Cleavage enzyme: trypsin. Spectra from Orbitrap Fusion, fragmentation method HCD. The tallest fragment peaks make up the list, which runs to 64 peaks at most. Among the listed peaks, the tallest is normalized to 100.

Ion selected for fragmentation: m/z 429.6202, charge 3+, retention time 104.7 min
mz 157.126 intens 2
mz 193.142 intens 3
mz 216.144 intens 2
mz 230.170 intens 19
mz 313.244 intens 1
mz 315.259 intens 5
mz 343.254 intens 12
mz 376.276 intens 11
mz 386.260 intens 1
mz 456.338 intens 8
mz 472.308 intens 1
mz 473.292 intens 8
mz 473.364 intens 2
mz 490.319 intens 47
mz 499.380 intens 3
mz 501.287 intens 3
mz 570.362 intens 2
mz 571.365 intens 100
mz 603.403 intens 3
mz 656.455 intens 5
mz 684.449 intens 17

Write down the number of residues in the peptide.
A total of 7 residues.

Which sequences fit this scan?
[+229.1629]-LLDLINK[+229.1629]
Assignment confidence: 99%

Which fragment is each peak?
- 230.17: whole tag
- 315.26: a1
- 343.25: b1
- 376.28: y1
- 456.34: b2
- 472.31: y2-H2O
- 473.29: y2-NH3
- 490.32: y2
- 571.37: b3
- 603.40: y3
- 656.46: a4
- 684.45: b4

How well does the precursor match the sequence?
That is an error of +1.0 ppm, since the calculated m/z is 429.6198.

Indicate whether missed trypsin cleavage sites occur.
Zero.